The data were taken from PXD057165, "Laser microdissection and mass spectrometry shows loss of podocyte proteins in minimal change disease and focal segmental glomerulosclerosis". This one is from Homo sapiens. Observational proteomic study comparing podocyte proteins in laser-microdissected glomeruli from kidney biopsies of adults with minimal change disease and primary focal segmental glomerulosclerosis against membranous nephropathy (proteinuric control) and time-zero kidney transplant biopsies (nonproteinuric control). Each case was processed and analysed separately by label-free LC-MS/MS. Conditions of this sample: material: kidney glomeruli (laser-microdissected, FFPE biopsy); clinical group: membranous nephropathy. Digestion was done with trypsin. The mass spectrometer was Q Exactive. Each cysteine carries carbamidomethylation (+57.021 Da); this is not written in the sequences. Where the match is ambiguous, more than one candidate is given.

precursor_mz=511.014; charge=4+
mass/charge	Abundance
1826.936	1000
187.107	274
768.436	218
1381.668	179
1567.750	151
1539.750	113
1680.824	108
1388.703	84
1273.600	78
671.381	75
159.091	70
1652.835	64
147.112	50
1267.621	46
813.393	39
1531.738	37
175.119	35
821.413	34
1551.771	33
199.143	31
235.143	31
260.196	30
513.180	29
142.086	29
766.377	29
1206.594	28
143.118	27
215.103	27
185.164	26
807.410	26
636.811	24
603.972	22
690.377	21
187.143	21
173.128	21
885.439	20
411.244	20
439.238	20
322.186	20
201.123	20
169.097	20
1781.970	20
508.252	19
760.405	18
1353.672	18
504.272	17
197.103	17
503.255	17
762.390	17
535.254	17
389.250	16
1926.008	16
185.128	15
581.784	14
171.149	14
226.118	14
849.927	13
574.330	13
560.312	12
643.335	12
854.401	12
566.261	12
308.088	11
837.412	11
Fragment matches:
m/z 1826.936: y15
m/z 187.107: a2
m/z 1388.703: y11
m/z 159.091: imm. W
m/z 147.112: y1
m/z 260.196: y2
m/z 1206.594: b11
m/z 215.103: b2
m/z 807.410: b8
m/z 439.238: internal-GRPQ
m/z 508.252: b5-NH3
m/z 1353.672: b12
m/z 1926.008: y16
m/z 226.118: internal-PQ
Candidate: DVGRPQPGRENFQNWLK
Reliability: 99%
Not ruled out: n/a
PTMs: none
Chemical formula: C90H137N29O26
Theoretical neutral mass: 2040.0290 Da
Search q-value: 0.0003
Source protein: Transgelin-2 (TAGLN2, P37802)
Protein positions: 41-57
Organism: Homo sapiens
Observed mass: 2040.027 Da